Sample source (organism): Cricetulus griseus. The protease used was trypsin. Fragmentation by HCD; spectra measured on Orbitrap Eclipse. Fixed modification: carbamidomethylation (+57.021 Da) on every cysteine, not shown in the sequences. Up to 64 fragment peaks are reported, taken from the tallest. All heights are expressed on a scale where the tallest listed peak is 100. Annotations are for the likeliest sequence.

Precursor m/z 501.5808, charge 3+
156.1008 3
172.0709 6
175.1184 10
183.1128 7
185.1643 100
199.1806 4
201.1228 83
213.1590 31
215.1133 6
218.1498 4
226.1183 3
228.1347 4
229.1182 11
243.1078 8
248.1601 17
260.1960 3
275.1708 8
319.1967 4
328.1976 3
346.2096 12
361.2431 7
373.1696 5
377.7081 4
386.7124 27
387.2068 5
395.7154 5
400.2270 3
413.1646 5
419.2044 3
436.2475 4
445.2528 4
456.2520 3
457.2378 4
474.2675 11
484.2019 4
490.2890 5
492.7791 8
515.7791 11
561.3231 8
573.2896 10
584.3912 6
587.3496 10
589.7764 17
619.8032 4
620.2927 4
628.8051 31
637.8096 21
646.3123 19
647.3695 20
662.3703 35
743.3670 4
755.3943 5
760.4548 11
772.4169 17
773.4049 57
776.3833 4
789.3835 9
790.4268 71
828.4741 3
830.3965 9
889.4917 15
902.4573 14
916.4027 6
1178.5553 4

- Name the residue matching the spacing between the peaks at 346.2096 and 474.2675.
  The gap equals 128.0579 and corresponds to glutamine (Q), which has a residue mass of 128.0586.

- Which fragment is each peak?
  218.1498 -> y2 +AK, 275.1708 -> y3 +G, 346.2096 -> y4 +A, 474.2675 -> y5 +Q, 587.3496 -> y6 +I, 773.4049 -> y8 +GE, 387.2068 -> y8(2+), 902.4573 -> y9 +E, 515.7791 -> y10(2+) +K, 573.2896 -> y11(2+) +D, 637.8096 -> y12(2+) +E, 229.1182 -> b2 +DL, 916.4027 -> b8, 328.1976 -> y4-H2O, 457.2378 -> y5-NH3, 755.3943 -> y8-H2O, 628.8051 -> y12-H2O(2+), 201.1228 -> a2, 373.1696 -> internal EDK

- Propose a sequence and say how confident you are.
  DLEDKEGEIQAGAK, probability 0.99

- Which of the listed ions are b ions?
  b2 and b8.

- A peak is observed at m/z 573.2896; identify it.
  The ion at m/z 573.2896 is y11(2+), corresponding to the last 11 residues (DKEGEIQAGAK), charge 2+.

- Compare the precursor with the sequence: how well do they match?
  By calculation the m/z is 501.5826, which means an error of -3.6 ppm.

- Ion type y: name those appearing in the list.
  y2, y3, y4, y5, y6, y8, y9, y10, y11 and y12.